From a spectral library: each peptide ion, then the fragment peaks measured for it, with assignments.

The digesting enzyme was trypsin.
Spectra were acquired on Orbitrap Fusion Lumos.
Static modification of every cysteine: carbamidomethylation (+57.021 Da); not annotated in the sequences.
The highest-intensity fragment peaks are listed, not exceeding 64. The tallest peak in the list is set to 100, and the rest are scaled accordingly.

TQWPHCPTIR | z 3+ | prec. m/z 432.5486
(119.081, 25%)
(129.102, 43%)
(130.086, 12%)
(136.075, 21%)
(143.117, 32%)
(147.112, 41%)
(158.092, 13%) y1-NH3
(158.137, 11%)
(169.133, 9%)
(171.113, 12%)
(173.128, 10%)
(175.119, 87%) y1
(183.113, 15%)
(185.128, 14%)
(187.144, 35%)
(195.075, 11%)
(197.128, 16%)
(200.139, 12%)
(201.123, 13%)
(208.953, 11%)
(210.950, 17%)
(215.139, 28%)
(218.149, 80%)
(230.114, 16%) b2
(234.145, 17%)
(235.114, 42%)
(239.153, 47%)
(286.174, 9%)
(288.203, 22%) y2
(298.097, 11%)
(313.259, 17%)
(317.176, 20%)
(360.027, 14%)
(362.027, 100%)
(388.217, 11%)
(451.268, 9%)
(486.301, 69%) y4
(491.278, 14%)
(492.257, 11%)
(549.284, 39%)
(554.265, 15%)
(602.347, 24%)
(623.314, 14%)
(629.304, 11%) y5-NH3
(631.376, 14%)
(646.333, 75%) y5
(653.332, 13%)
(661.306, 9%)
(676.294, 10%)
(678.329, 15%)
(692.342, 15%)
(693.339, 67%)
(694.323, 30%)
(721.043, 40%)
(746.372, 14%)
(750.387, 50%)
(763.366, 13%)
(764.377, 50%)
(783.393, 76%) y6
(864.487, 60%)
(880.438, 59%) y7
(1049.499, 26%) y8-NH3
(1145.179, 9%)
(1239.510, 10%)
Chance of being right: 0.99

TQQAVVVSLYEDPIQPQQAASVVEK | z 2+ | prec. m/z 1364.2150
(200.102, 7%) QA internal
(230.113, 12%) b2
(240.133, 3%)
(257.124, 5%) QQ internal
(258.143, 4%) y2-H2O
(270.181, 4%) AVV internal
(299.171, 12%) QAV internal
(311.135, 5%)
(328.162, 4%) QQA internal
(339.202, 7%) PIQ internal
(353.218, 4%)
(354.176, 12%) QPQ internal
(358.171, 21%) b3
(375.223, 8%) y3
(382.207, 9%)
(398.240, 4%) QAVV internal
(408.139, 5%) YED internal
(410.202, 6%)
(412.179, 4%) b4-NH3
(425.213, 9%) PQQA internal
(429.208, 28%) b4
(454.234, 3%)
(481.277, 4%)
(496.250, 10%) PQQAA internal
(510.266, 9%) b5-H2O
(511.253, 8%) b5-NH3
(528.277, 22%) b5
(536.247, 5%)
(561.323, 8%) y5
(565.271, 10%)
(583.280, 6%) PQQAAS internal
(592.311, 4%)
(593.302, 5%)
(607.281, 4%)
(609.333, 8%) b6-H2O
(610.322, 4%) b6-NH3
(611.311, 11%)
(627.344, 21%) b6
(632.361, 10%) y6
(635.316, 4%)
(664.341, 8%)
(682.352, 7%)
(696.361, 4%)
(703.395, 10%) y7
(710.380, 6%)
(726.417, 4%) b7
(763.397, 5%)
(781.418, 7%)
(809.451, 5%)
(814.426, 5%) y8-NH3
(831.449, 8%) y8
(1021.525, 3%)
(1038.544, 7%) y10-H2O
(1056.561, 100%) y10
(1120.603, 4%)
(1166.606, 6%) y11-H2O
(1167.593, 11%) y11-NH3
(1184.612, 7%) y11
(1377.740, 5%) y13-NH3
(1394.754, 53%) y13
(1396.745, 4%)
(1509.776, 17%) y14
(1638.831, 6%) y15
(1802.893, 6%)
Chance of being right: 0.99

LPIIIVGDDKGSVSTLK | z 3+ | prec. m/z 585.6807
(147.109, 10%) y1
(183.149, 35%) a2
(185.165, 3%)
(187.107, 2%) SV internal
(199.180, 19%) II-CO internal
(211.144, 37%) b2
(226.119, 2%)
(227.175, 22%) II internal
(233.165, 21%)
(258.144, 3%)
(260.196, 4%) y2
(261.159, 3%)
(286.139, 5%)
(324.228, 30%) b3
(340.258, 5%) III internal
(361.246, 3%) y3
(363.187, 8%)
(387.149, 2%) VGDD internal
(394.698, 3%)
(400.220, 3%)
(409.316, 5%) a4
(422.238, 3%)
(437.311, 17%) b4
(448.274, 5%) y4
(448.746, 4%)
(462.250, 5%)
(536.381, 2%) PIIIV internal
(576.299, 4%)
(625.315, 6%)
(634.371, 4%) y6
(635.364, 2%)
(647.284, 3%)
(691.391, 36%) y7
(694.391, 3%)
(702.372, 3%)
(758.366, 2%)
(788.389, 5%)
(795.421, 11%)
(799.431, 7%)
(819.485, 15%) y8
(821.467, 4%) y16^2
(892.439, 3%)
(896.481, 6%)
(910.447, 39%)
(915.514, 5%)
(921.510, 2%)
(934.516, 20%) y9
(956.483, 3%)
(960.458, 3%)
(1005.526, 3%)
(1023.527, 11%)
(1041.517, 3%)
(1049.538, 6%) y10
(1059.524, 3%)
(1088.554, 8%) y11-H2O
(1106.561, 78%) y11
(1108.582, 3%)
(1170.577, 8%)
(1187.615, 2%) y12-H2O
(1205.631, 100%) y12
(1318.699, 60%) y13
(1431.791, 74%) y14
(1544.876, 20%) y15
(1641.932, 15%) y16
Chance of being right: 0.99

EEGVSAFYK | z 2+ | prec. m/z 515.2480
(102.055, 6%) a1
(120.081, 7%) imm. F
(129.066, 3%)
(129.102, 32%) y1-H2O
(130.086, 4%) y1-NH3
(136.076, 8%) imm. Y
(147.113, 13%) y1
(157.097, 3%) GV internal
(159.077, 2%) SA internal
(167.082, 5%)
(168.066, 2%)
(195.077, 11%)
(201.124, 2%)
(213.087, 11%)
(223.072, 3%)
(226.119, 2%) GVS-H2O internal
(231.098, 21%) a2
(240.135, 2%)
(241.082, 21%) b2-H2O
(244.130, 3%) GVS internal
(259.093, 5%) b2
(261.124, 3%)
(270.109, 3%)
(280.093, 2%)
(283.145, 5%) FY-CO internal
(292.166, 4%) y2-H2O
(297.157, 4%)
(298.104, 7%) b3-H2O
(306.146, 19%) SAF internal
(310.177, 35%) y2
(311.140, 2%) FY internal
(315.167, 3%) GVSA internal
(316.115, 3%) b3
(351.167, 9%)
(363.168, 1%)
(369.178, 21%)
(397.172, 5%) b4-H2O
(408.189, 2%)
(434.240, 4%)
(441.213, 3%)
(444.223, 2%)
(448.184, 1%)
(457.245, 24%) y3
(462.236, 3%)
(466.194, 4%)
(469.209, 3%) SAFY internal
(484.205, 4%) b5-H2O
(508.221, 2%)
(519.218, 1%)
(526.240, 1%)
(528.282, 18%) y4
(537.231, 2%)
(580.278, 1%)
(597.303, 4%) y5-H2O
(615.315, 100%) y5
(625.300, 2%)
(631.816, 2%)
(665.315, 6%)
(714.383, 8%) y6
(753.392, 4%) y7-H2O
(771.403, 50%) y7
(882.431, 2%) y8-H2O
(900.449, 5%) y8
(993.472, 2%)
Chance of being right: 0.99

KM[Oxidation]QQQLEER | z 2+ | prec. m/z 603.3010
(114.592, 2%)
(125.987, 2%)
(126.054, 2%)
(129.102, 17%)
(131.020, 2%)
(145.064, 2%)
(158.092, 6%) y1-NH3
(175.118, 27%) y1
(178.246, 7%)
(184.558, 3%)
(193.536, 3%)
(195.113, 5%)
(212.139, 8%) b2-CH4SO
(233.931, 3%)
(248.161, 7%)
(260.197, 3%)
(276.166, 22%)
(286.150, 8%) y2-H2O
(301.150, 6%)
(304.159, 12%) y2
(340.153, 4%)
(343.160, 11%)
(358.166, 5%)
(359.193, 5%)
(359.239, 15%)
(368.157, 4%)
(389.176, 4%)
(414.215, 6%)
(433.204, 9%) y3
(457.241, 6%)
(472.573, 4%)
(487.623, 6%)
(504.908, 5%)
(507.436, 4%)
(530.216, 5%)
(532.723, 7%)
(533.355, 5%)
(542.221, 6%)
(548.811, 4%)
(550.695, 5%)
(562.784, 18%)
(569.092, 7%)
(572.789, 6%)
(585.318, 22%)
(586.302, 14%)
(594.783, 5%) prec-NH3^2
(605.216, 5%)
(674.343, 9%) y5
(687.313, 21%)
(785.366, 6%) y6-NH3
(802.406, 14%) y6
(913.440, 9%) y7-NH3
(930.461, 44%) y7
(1013.498, 57%) y8-CH4SO
(1141.589, 100%)
Chance of being right: 0.99